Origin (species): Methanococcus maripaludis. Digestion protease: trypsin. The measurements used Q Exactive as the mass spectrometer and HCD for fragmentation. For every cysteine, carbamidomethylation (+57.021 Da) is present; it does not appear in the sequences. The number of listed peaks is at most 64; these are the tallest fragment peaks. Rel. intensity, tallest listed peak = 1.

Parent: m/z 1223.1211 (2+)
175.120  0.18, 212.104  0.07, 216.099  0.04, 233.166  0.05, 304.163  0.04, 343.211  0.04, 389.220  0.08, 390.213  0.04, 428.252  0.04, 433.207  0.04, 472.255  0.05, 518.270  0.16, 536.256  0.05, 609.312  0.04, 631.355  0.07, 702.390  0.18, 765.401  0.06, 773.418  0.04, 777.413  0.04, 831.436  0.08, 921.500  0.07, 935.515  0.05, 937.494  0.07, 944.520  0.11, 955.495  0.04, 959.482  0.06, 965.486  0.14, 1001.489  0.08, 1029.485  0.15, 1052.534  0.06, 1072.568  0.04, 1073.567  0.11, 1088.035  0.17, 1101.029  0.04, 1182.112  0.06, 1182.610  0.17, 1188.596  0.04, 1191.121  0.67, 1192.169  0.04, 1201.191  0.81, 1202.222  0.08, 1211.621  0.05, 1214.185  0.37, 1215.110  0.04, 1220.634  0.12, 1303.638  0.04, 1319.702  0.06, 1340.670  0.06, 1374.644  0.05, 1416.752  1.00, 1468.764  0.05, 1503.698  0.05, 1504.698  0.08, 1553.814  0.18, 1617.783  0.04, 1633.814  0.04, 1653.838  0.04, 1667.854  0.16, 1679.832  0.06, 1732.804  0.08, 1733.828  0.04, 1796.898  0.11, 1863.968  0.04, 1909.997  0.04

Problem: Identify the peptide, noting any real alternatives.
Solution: FIQM[Oxidation]LENHPVFELEALGASQR
Probability: 0.99

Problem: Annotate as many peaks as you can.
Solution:
175.120: y1
390.213: y3
518.270: y5
631.355: y6
702.390: y7
831.436: y8
944.520: y9
1073.567: y10
1220.634: y11
1319.702: y12
1416.752: y13
1553.814: y14
777.413: y14^2+
1667.854: y15
1796.898: y16
1909.997: y17
955.495: y17^2+
389.220: b3
536.256: b4
1029.485: b8
472.255: b4-64
965.486: b8-64
1863.968: b16-64
233.166: a2
1001.489: a8
1191.121: prec-64^2+
216.099: int. SQ

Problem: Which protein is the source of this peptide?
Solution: Aspartate-semialdehyde dehydrogenase (asd, A0A8T4H7Z8), residues 18 to 38 (other genes whose proteins hold it: 1).

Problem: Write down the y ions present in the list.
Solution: y1, y3, y5, y6, y7, y8, y9, y10, y11, y12, y13, y14, y15, y16 and y17.

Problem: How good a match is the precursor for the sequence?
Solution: The error is +4.8 ppm, given a calculated m/z of 1223.1152.

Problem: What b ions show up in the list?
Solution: b3, b4 and b8.